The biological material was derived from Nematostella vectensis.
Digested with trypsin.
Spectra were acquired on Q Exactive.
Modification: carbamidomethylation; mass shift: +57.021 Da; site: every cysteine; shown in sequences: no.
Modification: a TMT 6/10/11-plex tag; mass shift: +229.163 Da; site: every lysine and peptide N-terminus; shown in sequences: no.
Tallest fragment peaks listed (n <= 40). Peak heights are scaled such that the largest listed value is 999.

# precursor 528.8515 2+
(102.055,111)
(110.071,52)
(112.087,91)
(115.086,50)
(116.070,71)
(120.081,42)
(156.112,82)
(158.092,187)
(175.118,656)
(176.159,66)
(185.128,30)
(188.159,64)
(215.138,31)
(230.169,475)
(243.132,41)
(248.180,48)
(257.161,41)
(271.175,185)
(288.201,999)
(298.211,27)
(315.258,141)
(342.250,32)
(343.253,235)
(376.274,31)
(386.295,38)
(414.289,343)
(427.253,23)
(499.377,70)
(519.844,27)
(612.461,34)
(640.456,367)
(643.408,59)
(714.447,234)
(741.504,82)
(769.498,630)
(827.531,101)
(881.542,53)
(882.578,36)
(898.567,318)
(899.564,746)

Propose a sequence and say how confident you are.
#1 LAILELR	90%

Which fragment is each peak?
288.201 y2+ | 175.118 y1+ | 769.498 b5+ | 230.169 tag ion | 640.456 b4+ | 414.289 b2+ | 343.253 b1+ | 714.447 y6+ | 158.092 y1-NH3+ | 271.175 y2-NH3+ | 315.258 a1+ | 102.055 imm(E) | 112.087 imm(R-NH3) | 741.504 a5+ | 499.377 a3+ | 643.408 y5+ | 243.132 internal LE | 386.295 a2+ | 882.578 b6+ | 612.461 a4+ | 215.138 internal LE-CO | 185.128 internal AI | 519.844 parent-H2O++ | 298.211 internal AIL | 427.253 internal AILE